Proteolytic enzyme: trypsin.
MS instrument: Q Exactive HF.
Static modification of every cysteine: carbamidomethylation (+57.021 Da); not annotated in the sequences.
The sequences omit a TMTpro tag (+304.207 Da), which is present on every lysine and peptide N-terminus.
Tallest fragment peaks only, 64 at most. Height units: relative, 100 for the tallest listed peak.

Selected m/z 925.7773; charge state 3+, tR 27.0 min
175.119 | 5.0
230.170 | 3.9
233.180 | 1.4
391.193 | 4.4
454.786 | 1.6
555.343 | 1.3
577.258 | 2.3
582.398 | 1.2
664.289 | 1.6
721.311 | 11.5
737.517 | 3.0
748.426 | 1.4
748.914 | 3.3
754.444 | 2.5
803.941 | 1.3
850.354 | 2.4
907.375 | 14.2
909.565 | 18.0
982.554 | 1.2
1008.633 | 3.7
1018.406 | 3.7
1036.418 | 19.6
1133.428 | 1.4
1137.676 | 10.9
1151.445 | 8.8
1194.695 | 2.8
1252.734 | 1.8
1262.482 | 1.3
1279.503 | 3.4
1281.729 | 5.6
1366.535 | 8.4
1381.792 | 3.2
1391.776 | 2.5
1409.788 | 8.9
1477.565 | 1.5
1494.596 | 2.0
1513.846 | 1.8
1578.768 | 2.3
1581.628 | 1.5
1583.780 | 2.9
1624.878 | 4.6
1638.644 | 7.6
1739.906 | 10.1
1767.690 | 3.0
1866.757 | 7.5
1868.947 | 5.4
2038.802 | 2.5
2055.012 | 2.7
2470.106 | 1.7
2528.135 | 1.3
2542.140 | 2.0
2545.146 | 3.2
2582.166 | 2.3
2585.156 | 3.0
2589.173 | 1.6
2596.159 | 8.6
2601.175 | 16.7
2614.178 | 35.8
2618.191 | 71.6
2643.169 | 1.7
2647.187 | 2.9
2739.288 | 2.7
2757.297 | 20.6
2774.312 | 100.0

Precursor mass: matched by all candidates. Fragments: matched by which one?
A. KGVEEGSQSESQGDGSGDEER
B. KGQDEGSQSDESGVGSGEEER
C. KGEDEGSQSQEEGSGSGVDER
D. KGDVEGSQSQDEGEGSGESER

D fits best. Matching the b and y ions to the spectrum gives 4 for A, 4 for B, 4 for C and 29 for D.

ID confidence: secure
Peaks accounted for: 175.119 is y1, 391.193 is y3, 577.258 is y5, 664.289 is y6, 721.311 is y7, 737.517 is b1, 748.914 is b9 2+, 803.941 is b10-H2O 2+, 850.354 is y8, 907.375 is y9, 909.565 is b3, 1008.633 is b4, 1018.406 is y10-H2O, 1036.418 is y10, 1133.428 is y11-H2O, 1137.676 is b5, 1151.445 is y11, 1194.695 is b6, 1262.482 is y12-NH3, 1279.503 is y12, 1281.729 is b7, 1366.535 is y13, 1381.792 is a8, 1391.776 is b8-H2O, 1409.788 is b8, 1477.565 is y14-NH3, 1494.596 is y14, 1581.628 is y15, 1624.878 is b10, 1638.644 is y16, 1739.906 is b11, 1767.690 is y17, 1866.757 is y18, 1868.947 is b12, 2038.802 is y20, 2055.012 is b14